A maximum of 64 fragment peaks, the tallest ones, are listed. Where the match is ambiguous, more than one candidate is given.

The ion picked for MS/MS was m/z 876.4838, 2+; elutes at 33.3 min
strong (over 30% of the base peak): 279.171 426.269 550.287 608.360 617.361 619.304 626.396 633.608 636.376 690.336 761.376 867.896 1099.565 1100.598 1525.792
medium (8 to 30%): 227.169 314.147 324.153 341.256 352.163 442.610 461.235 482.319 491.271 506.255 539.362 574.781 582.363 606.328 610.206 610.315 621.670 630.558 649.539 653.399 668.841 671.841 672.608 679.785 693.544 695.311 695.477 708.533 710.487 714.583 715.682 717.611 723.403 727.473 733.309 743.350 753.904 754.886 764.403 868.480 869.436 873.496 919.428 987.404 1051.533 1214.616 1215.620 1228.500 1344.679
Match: LILAQNPQLAAELDSR
Match confidence: fairly confident, 90%
Mods: none
Molecular formula: C76H130N22O25
Calculated mass: 1750.9577 Da
Precursor error: -2.7 ppm
Bonds covered: 6 of 15
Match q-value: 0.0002
Observed mass: 1750.953 Da
Order not shown by the fragments: L3-Q5, P7-L9, E12-R16
Ions assigned: 314.147 [internal-AQN], 426.269 [internal-ILAQ], 539.362 [b5], 550.287 [y10(2+)], 610.315 [internal-PQLAAE], 619.304 [y5], 636.376 [b6-NH3], 653.399 [b6], 690.336 [y6], 754.886 [y14-NH3(2+)], 761.376 [y7], 1099.565 [y10], 1525.792 [y14]

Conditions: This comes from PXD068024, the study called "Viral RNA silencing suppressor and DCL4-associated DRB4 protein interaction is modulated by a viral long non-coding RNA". Sample source (organism): Nicotiana benthamiana. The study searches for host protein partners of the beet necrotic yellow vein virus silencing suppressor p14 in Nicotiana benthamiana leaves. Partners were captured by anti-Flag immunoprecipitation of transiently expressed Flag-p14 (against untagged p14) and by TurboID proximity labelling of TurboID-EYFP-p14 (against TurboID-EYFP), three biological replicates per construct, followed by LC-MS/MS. Agroinfiltrated leaves; biotin 200 µM for 6 h; RIPA lysis, desalting, streptavidin bead enrichment, on-bead trypsin digestion; nanoElute 2 with timsTOF Pro 2, DDA. Anti-Flag immunoprecipitation runs on Q Exactive Plus. Sample conditions: material: leaf; treatment: TurboID-EYFP-p14 (bait); extract: streptavidin enrichment of biotinylated proteins; dose: 200 µM biotin; time: 40 h post-infiltration plus 6 h biotin; method: timsTOF Pro 2, DDA. The peptides come from proteins digested with trypsin.